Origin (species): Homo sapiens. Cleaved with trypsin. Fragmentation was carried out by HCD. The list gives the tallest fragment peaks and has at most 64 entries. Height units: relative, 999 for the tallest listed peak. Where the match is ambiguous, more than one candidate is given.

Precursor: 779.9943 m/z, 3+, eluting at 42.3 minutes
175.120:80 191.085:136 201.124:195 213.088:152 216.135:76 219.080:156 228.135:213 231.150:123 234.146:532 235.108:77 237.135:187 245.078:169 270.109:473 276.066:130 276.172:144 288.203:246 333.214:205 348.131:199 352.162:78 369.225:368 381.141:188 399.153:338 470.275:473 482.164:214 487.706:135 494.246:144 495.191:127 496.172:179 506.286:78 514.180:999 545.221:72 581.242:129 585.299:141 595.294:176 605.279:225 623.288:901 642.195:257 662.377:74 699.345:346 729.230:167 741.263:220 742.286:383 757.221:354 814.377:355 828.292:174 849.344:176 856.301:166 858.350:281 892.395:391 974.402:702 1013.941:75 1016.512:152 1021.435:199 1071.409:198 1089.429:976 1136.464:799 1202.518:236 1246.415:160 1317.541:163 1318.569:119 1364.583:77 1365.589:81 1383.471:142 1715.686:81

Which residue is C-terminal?
K (lysine).

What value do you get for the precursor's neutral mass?
2336.961 Da, the result of (m/z minus 1.00728) times 3.

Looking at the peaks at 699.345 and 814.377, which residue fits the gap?
The gap equals 115.032 and corresponds to aspartate (D), which has a residue mass of 115.027.

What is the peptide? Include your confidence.
KFSMEPGDEDLDC[Carbamidomethyl]DNDHVSK
P(correct): 0.99

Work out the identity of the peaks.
{"SM-CO internal": 191.085, "y2-H2O": 216.135, "SM internal": 219.080, "y2": 234.146, "FS internal": 235.108, "HV internal": 237.135, "DE internal": 245.078, "PGD internal": 270.109, "DC[Carbamidomethyl] internal": 276.066, "b2": 276.172, "y3": 333.214, "b6-NH3++": 352.162, "EPGD internal": 399.153, "y4": 470.275, "DNDH internal": 482.164, "y8++": 487.706, "b4": 494.246, "FSME internal": 495.191, "PGDED internal": 514.180, "y9++": 545.221, "y5": 585.299, "a5": 595.294, "b5-H2O": 605.279, "b5": 623.288, "y6": 699.345, "y7": 814.377, "y15-H2O++": 849.344, "y15++": 858.350, "b8": 892.395, "y8": 974.402, "b9": 1021.435, "y9-H2O": 1071.409, "y9": 1089.429, "b10": 1136.464, "y10": 1202.518, "y11": 1317.541, "b12": 1364.583, "b12 iso1": 1365.589, "y15": 1715.686}

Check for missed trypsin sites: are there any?
The count is 1, after K1.

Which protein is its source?
Transcription cofactor vestigial-like protein 4 (VGLL4, Q14135), residues 57 to 76.

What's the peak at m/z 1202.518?
Peak at m/z 1202.518, assigned y10: the last 10 residues (LDCDNDHVSK), charge 1+.